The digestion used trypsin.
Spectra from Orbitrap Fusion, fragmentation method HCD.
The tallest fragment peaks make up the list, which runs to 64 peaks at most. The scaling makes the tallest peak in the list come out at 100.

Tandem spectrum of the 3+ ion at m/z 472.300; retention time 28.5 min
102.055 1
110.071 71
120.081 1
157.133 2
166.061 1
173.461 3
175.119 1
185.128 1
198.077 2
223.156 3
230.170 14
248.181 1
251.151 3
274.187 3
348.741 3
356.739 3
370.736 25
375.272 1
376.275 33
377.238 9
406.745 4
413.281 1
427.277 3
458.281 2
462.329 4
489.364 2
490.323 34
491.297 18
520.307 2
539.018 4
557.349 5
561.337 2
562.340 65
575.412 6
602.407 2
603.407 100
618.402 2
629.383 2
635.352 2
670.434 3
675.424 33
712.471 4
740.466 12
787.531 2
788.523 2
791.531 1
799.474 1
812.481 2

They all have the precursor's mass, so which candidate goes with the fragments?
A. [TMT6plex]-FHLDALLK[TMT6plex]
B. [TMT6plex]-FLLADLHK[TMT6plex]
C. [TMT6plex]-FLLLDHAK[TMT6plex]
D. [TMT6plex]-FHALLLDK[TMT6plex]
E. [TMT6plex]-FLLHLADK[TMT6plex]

E, sequence [TMT6plex]-FLLHLADK[TMT6plex]. Compare the matched b and y ions: 5 for A, 7 for B, 7 for C, 4 for D and 13 for E.

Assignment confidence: very strong
Fragment annotation:
- 110.07: imm. H
- 120.08: imm. F
- 157.13: internal-LA-CO
- 185.13: internal-LA
- 223.16: internal-LH-CO
- 230.17: intact tag
- 251.15: internal-LH
- 370.74: b4++
- 376.28: y1+
- 377.24: b1+
- 406.75: y5++
- 427.28: b5++
- 462.33: a2+
- 490.32: b2+
- 491.30: y2+
- 520.31: b7++
- 562.34: y3+
- 575.41: a3+
- 603.41: b3+
- 675.42: y4+
- 712.47: a4+
- 740.47: b4+
- 812.48: y5+